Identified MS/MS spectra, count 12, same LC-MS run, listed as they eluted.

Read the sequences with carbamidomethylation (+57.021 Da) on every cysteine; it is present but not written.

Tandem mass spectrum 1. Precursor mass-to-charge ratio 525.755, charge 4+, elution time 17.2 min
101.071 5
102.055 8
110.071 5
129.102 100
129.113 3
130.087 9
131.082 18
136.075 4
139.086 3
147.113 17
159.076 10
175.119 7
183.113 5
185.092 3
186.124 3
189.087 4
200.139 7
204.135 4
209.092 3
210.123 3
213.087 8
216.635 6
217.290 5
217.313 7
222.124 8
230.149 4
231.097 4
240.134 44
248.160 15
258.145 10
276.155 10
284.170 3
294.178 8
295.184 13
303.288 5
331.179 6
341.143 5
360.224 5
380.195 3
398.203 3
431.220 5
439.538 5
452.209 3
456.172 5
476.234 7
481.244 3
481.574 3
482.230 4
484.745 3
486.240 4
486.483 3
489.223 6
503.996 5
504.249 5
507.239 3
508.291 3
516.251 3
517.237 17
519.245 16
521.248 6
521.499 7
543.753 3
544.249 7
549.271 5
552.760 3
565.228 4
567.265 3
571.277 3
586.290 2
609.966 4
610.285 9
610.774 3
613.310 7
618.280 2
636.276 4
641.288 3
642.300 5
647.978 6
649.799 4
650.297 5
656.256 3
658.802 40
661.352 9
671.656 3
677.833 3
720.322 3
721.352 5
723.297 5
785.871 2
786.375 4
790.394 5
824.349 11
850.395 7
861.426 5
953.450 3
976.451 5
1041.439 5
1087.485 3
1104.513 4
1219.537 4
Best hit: SANKEESEKERPEEQGPR (high)
Explained peaks:
175.119 → y1
586.290 → y5
484.745 → y8^2+
549.271 → y9^2+
613.310 → y10^2+
677.833 → y11^2+
721.352 → y12^2+
481.244 → y12^3+
785.871 → y13^2+
850.395 → y14^2+
567.265 → y14^3+
609.966 → y15^3+
647.978 → y16^3+
671.656 → y17^3+
503.996 → y17^4+
159.076 → b2
610.285 → b16^3+
476.234 → y8-NH3^2+
641.288 → b6-H2O
131.082 → a2
521.248 → p-H2O^4+
521.499 → p-NH3^4+
101.071 → imm Q
102.055 → imm E
129.113 → imm R
481.574 → y12^3+ isotope
504.249 → y17^4+ isotope
786.375 → y13^2+ isotope
Likely co-fragmented peptide: EKPDQDAEGKAEEK/3 at m/z 525.25, with y1 147.113, b2 258.145, y2 276.155, y6 661.352, y7 790.394, y8 861.426, y9 976.451, y10 1104.513, y11 1219.537

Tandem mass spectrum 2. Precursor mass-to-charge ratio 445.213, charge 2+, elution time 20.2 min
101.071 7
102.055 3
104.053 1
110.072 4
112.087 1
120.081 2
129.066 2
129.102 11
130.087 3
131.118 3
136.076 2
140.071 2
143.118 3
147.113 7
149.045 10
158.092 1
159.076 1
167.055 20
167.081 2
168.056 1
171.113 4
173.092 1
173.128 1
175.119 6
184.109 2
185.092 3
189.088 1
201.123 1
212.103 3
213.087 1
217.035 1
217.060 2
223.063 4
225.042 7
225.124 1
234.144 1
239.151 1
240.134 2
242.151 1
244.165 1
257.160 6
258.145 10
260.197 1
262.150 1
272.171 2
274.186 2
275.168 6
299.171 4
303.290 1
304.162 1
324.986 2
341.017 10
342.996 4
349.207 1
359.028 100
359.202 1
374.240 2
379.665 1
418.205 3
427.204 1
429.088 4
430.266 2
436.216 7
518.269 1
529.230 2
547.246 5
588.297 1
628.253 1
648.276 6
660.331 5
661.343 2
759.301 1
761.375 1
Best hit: LQCESPR (fairly high)
Explained peaks:
175.119 → y1
272.171 → y2
359.202 → y3
648.276 → y5
242.151 → b2
158.092 → y1-NH3
759.301 → y6-NH3
379.665 → y6-H2O^2+
225.124 → b2-NH3
101.071 → imm Q
102.055 → imm E
112.087 → imm R-NH3
Likely co-fragmented peptide: QTLENER/2 at m/z 445.22, with y2 304.162, y3 418.205, y4 547.246, y5 660.331, y6 761.375

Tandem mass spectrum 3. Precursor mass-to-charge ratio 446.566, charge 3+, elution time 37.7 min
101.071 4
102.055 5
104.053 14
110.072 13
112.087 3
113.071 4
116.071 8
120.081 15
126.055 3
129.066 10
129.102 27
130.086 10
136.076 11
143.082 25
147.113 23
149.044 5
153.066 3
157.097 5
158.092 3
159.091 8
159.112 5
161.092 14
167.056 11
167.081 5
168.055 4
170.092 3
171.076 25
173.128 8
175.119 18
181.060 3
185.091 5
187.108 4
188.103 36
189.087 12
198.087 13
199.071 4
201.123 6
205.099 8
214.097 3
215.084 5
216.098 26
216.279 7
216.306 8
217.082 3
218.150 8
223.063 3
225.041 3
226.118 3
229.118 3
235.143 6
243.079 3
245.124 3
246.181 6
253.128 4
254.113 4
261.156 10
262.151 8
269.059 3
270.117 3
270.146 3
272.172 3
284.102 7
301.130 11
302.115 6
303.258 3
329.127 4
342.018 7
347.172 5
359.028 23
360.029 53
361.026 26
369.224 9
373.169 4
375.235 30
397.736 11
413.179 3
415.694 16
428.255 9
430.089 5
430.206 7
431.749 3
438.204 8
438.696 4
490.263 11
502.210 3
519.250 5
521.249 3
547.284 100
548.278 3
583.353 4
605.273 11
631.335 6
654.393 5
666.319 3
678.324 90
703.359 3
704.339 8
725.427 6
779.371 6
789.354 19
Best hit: STESAHAATLPPR (fairly high)
Explained peaks:
175.119 → y1
272.172 → y2
369.224 → y3
583.353 → y5
654.393 → y6
725.427 → y7
431.749 → y8^2+
189.087 → b2
158.092 → y1-NH3
171.076 → b2-H2O
161.092 → a2
102.055 → imm E
110.072 → imm H
112.087 → imm R-NH3
Likely co-fragmented peptide: NTMGDLSR/2 at m/z 447.21, with b2 216.098, y2 262.151, y3 375.235, y4 490.263, y5 547.284, y6 678.324, y7 779.371

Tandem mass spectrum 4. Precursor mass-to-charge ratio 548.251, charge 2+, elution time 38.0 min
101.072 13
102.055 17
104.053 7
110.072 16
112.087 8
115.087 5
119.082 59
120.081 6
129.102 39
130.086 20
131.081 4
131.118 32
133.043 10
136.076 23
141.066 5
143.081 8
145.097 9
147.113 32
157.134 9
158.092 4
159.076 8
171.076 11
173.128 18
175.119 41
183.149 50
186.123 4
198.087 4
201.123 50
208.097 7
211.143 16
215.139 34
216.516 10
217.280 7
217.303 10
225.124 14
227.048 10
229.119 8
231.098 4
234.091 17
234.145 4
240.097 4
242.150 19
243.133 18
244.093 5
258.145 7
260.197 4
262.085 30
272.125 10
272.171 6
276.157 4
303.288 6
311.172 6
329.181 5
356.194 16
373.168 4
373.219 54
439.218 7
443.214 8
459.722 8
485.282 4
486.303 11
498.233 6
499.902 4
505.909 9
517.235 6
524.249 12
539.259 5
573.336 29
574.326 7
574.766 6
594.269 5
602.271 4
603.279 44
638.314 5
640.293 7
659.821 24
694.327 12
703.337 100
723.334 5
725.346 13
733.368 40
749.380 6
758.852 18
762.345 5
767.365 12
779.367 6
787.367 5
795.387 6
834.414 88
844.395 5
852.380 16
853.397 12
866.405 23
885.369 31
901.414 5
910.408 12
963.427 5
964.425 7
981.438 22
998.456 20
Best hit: TCTCSIPTR (high)
Explained peaks:
175.119 → y1
373.219 → y3
486.303 → y4
573.336 → y5
733.368 → y6
834.414 → y7
262.085 → b2
158.092 → y1-NH3
356.194 → y3-NH3
234.091 → a2
112.087 → imm R-NH3
133.043 → imm C(cam)

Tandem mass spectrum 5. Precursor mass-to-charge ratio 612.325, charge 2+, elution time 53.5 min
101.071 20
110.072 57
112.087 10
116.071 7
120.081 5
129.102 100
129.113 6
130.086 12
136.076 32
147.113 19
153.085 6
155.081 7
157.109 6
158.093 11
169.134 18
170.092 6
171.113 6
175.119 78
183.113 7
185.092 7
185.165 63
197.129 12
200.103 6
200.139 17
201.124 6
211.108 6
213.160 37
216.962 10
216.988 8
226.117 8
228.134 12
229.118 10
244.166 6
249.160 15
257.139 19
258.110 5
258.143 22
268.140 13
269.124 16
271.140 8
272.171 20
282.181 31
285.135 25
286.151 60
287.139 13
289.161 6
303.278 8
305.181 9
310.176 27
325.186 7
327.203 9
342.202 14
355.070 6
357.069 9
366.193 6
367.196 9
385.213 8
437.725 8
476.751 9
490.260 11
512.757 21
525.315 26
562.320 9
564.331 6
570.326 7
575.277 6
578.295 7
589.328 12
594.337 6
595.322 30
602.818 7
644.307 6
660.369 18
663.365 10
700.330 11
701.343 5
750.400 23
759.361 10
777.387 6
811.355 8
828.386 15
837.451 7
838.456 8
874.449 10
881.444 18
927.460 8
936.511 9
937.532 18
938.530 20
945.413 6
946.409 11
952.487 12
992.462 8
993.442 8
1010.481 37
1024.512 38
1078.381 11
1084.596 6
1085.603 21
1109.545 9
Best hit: AKPVQGFDYAK (fairly high)
Explained peaks:
147.113 → y1
700.330 → y6
828.386 → y7
927.460 → y8
1024.512 → y9
512.757 → y9^2+
200.139 → b2
129.102 → y1-H2O
130.086 → y1-NH3
201.124 → y2-NH3
811.355 → y7-NH3
183.113 → b2-NH3
101.071 → imm Q
120.081 → imm F
136.076 → imm Y

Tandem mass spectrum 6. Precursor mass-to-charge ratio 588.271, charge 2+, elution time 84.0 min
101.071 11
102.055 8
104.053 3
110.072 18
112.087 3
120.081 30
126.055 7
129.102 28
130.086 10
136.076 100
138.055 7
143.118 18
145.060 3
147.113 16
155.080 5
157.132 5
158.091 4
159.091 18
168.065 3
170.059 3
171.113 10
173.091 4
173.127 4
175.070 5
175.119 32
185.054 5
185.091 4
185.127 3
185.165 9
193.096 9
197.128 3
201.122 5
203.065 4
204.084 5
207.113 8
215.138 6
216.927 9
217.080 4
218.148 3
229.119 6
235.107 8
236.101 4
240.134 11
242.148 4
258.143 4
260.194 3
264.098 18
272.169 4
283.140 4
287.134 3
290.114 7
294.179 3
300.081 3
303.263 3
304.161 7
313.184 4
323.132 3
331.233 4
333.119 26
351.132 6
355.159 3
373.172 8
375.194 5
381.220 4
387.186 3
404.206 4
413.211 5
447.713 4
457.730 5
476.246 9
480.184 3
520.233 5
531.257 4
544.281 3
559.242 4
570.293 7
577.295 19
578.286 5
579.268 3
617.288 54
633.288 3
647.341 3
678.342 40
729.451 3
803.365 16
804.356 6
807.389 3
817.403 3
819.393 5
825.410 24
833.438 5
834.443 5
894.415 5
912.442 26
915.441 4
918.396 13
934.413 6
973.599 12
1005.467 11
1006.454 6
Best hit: GSLDWPSEER (high)
Explained peaks:
175.119 → y1
304.161 → y2
520.233 → y4
617.288 → y5
803.365 → y6
918.396 → y7
145.060 → b2
258.143 → b3
373.172 → b4
559.242 → b5
158.091 → y1-NH3
287.134 → y2-NH3
240.134 → b3-H2O
355.159 → b4-H2O
531.257 → a5
579.268 → p-H2O^2+
102.055 → imm E
112.087 → imm R-NH3
159.091 → imm W

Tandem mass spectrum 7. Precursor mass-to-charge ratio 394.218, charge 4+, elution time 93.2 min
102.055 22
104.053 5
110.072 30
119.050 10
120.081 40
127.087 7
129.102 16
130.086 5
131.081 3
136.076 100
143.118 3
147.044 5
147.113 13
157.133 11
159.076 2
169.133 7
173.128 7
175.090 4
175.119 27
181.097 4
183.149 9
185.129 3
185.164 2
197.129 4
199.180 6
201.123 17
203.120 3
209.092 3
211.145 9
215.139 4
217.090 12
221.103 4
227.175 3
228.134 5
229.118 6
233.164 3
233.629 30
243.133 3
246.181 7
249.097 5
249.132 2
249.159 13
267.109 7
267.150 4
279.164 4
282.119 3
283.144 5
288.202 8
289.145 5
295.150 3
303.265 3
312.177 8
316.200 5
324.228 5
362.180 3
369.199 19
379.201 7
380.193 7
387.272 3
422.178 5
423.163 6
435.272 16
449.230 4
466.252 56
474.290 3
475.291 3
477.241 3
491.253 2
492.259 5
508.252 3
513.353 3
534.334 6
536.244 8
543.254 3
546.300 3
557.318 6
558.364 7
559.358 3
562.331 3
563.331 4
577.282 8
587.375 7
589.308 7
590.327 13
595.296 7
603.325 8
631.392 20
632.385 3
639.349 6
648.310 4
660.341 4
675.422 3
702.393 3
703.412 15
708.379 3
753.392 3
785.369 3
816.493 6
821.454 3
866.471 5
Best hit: YLEHPLLLEPGHR (high)
Explained peaks:
175.119 → y1
312.177 → y2
369.199 → y3
466.252 → y4
233.629 → y4^2+
595.296 → y5
708.379 → y6
821.454 → y7
543.254 → b4
753.392 → b6
866.471 → b7
603.325 → b10^2+
295.150 → y2-NH3
449.230 → y4-NH3
577.282 → y5-H2O
289.145 → y5-H2O^2+
249.159 → a2
324.228 → internal-PLL
362.180 → internal-LEH-H2O
380.193 → internal-LEH
102.055 → imm E
110.072 → imm H
136.076 → imm Y

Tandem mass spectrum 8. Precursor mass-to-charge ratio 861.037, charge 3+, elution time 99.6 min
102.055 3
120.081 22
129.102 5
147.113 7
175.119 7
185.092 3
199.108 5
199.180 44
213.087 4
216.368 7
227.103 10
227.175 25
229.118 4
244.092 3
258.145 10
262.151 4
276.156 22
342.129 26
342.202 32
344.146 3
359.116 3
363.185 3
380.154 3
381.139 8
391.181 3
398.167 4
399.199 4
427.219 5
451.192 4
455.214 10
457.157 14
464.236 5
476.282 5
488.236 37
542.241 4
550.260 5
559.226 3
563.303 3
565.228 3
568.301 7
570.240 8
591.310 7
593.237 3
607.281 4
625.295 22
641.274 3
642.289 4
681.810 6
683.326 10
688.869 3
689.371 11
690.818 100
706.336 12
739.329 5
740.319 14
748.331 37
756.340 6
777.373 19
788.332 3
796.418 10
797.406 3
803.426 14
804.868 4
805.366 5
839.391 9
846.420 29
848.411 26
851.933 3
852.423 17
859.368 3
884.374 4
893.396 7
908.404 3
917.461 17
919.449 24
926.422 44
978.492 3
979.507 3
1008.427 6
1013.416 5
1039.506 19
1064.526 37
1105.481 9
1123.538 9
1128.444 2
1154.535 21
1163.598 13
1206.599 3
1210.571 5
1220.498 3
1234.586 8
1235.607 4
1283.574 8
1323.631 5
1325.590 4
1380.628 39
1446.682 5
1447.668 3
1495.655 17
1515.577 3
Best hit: QPGDPSSGSAEDGADSGFAAADDTLSR (high)
Explained peaks:
175.119 → y1
262.151 → y2
476.282 → y4
591.310 → y5
706.336 → y6
777.373 → y7
848.411 → y8
919.449 → y9
1123.538 → y11
1210.571 → y12
1325.590 → y13
398.167 → b4
884.374 → b10
1013.416 → b11
1128.444 → b12
1515.577 → b17
380.154 → b4-H2O
381.139 → b4-NH3
565.228 → b6-NH3
102.055 → imm E
120.081 → imm F
Likely co-fragmented peptide: LLDPEDISVDHPDEK/2 at m/z 861.42, with y1 147.113, b2 227.175, y2 276.156, b3 342.202, y3 391.181, y4 488.236, b5 568.301, y5 625.295, b6 683.326, y6 740.319, y7 839.391, y8 926.422, y9 1039.506, y10 1154.535, y11 1283.574, y12 1380.628, b13 1446.682, y13 1495.655

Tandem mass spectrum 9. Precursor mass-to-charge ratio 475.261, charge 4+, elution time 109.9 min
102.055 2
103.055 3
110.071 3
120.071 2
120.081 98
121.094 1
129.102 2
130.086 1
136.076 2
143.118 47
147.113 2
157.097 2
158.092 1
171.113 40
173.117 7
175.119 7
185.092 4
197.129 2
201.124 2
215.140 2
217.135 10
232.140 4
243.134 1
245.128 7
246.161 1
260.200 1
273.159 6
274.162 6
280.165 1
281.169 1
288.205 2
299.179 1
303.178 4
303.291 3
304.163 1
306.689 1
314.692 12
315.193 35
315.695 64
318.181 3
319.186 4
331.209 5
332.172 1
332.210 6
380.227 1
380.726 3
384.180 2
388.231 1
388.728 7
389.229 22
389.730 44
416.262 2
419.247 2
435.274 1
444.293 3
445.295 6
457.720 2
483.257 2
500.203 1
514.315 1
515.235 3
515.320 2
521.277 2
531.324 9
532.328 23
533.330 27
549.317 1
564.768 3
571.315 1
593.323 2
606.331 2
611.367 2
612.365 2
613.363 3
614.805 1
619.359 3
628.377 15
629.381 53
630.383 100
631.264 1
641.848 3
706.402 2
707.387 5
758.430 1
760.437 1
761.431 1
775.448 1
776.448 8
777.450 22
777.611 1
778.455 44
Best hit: RFGTVLTEHVAAAELGAR (high)
Explained peaks:
175.119 → y1
303.178 → y3
416.262 → y4
273.159 → y5^2+
775.448 → b7
388.231 → b7^2+
521.277 → b9^2+
606.331 → b11^2+
641.848 → b12^2+
158.092 → y1-NH3
102.055 → imm E
110.071 → imm H
120.081 → imm F

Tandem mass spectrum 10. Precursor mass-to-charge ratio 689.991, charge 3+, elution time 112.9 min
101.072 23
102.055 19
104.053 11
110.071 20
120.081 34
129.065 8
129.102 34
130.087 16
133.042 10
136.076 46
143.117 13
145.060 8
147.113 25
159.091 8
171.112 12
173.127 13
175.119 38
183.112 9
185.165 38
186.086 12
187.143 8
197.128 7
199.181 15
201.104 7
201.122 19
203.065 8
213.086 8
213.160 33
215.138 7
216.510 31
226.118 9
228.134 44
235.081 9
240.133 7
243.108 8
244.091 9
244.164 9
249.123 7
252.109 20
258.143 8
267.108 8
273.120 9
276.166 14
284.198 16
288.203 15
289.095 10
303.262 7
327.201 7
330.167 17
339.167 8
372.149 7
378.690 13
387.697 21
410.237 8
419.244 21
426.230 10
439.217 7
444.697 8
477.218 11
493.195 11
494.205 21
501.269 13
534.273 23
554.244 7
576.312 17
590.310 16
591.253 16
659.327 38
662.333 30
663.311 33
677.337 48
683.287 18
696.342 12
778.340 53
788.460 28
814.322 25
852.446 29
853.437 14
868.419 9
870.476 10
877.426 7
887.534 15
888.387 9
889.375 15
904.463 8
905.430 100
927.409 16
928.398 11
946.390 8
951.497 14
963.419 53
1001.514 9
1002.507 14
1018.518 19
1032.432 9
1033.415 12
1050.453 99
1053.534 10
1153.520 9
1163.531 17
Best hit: NHPQLSPMISGQDEDMLR (high)
Explained peaks:
175.119 → y1
288.203 → y2
419.244 → y3
534.273 → y4
663.311 → y5
778.340 → y6
963.419 → y8
1050.453 → y9
1163.531 → y10
252.109 → b2
477.218 → b4
590.310 → b5
677.337 → b6
387.697 → b7^2+
905.430 → b8
1018.518 → b9
889.375 → y7-NH3
946.390 → y8-NH3
235.081 → b2-NH3
659.327 → b6-H2O
330.167 → b6-H2O^2+
378.690 → b7-H2O^2+
145.060 → internal-SG
173.127 → internal-LS-CO
183.112 → internal-LS-H2O
186.086 → internal-GQ
201.122 → internal-LS
226.118 → internal-PQ
240.133 → internal-ISG-H2O
244.091 → internal-QD
258.143 → internal-ISG
273.120 → internal-SGQ
101.072 → imm Q
102.055 → imm E
104.053 → imm M
110.071 → imm H

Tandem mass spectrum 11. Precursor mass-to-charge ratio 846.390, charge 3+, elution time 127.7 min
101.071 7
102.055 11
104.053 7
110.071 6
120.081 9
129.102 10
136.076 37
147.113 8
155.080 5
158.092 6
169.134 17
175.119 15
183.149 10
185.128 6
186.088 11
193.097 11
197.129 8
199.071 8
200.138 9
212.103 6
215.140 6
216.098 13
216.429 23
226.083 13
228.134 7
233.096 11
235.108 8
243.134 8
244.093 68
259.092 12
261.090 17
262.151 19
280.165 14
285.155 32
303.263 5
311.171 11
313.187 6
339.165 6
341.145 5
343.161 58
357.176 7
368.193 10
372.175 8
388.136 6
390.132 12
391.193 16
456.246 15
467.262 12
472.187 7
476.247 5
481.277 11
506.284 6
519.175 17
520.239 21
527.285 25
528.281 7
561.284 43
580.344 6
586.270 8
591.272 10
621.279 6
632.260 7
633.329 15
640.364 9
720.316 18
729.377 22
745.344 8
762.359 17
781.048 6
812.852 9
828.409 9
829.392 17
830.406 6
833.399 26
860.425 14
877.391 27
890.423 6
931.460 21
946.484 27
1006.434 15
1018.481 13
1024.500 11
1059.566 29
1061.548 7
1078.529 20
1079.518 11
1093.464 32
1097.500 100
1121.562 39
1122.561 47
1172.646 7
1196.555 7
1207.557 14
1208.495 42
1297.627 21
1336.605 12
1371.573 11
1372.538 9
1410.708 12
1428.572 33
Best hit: NEVIAIESGPVGYDSEDELEESR (high)
Explained peaks:
175.119 → y1
262.151 → y2
391.193 → y3
520.239 → y4
633.329 → y5
762.359 → y6
877.391 → y7
1006.434 → y8
1093.464 → y9
1208.495 → y10
1371.573 → y11
1428.572 → y12
812.852 → y14^2+
244.093 → b2
343.161 → b3
456.246 → b4
527.285 → b5
640.364 → b6
158.092 → y1-NH3
745.344 → y6-NH3
226.083 → b2-H2O
216.098 → a2
311.171 → internal-GPVG
372.175 → internal-ELE
102.055 → imm E
136.076 → imm Y
Likely co-fragmented peptide: MEEEILLLEDQNSK/2 at m/z 845.92, with y1 147.113, b2 261.090, b3 390.132, y4 476.247, b4 519.175, y5 591.272, b5 632.260, y6 720.316, y7 833.399, y8 946.484, y9 1059.566, y10 1172.646

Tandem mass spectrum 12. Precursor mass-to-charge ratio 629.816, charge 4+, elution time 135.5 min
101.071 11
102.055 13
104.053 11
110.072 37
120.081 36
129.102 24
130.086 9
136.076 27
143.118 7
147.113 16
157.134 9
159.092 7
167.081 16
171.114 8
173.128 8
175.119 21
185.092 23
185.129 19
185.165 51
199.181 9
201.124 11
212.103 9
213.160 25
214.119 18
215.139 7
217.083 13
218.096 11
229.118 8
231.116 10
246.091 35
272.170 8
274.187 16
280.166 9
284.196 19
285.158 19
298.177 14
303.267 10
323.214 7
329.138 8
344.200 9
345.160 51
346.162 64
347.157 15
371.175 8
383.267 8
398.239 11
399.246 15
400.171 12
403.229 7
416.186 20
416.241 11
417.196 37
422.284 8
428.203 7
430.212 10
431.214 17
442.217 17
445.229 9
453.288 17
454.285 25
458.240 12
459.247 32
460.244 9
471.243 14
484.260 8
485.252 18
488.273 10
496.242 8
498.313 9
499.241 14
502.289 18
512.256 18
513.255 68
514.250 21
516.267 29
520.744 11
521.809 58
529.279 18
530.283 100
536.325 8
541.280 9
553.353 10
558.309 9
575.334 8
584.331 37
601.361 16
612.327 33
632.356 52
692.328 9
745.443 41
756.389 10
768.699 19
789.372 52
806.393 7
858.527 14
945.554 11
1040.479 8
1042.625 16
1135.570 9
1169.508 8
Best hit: VLDVNHTVQELVEGGHPSSDEVR (fairly high)
Explained peaks:
175.119 → y1
274.187 → y2
403.229 → y3
692.328 → y6
789.372 → y7
1040.479 → y10
520.744 → y10^2+
1169.508 → y11
768.699 → y21^3+
806.393 → y22^3+
213.160 → b2
1135.570 → b10
185.165 → a2
101.071 → imm Q
102.055 → imm E
110.072 → imm H

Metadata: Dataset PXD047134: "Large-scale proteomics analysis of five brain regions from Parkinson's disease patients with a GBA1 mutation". The material is from Homo sapiens. Proteins were subjected to digestion with trypsin. Instrument: Q Exactive HF (fragmentation by HCD).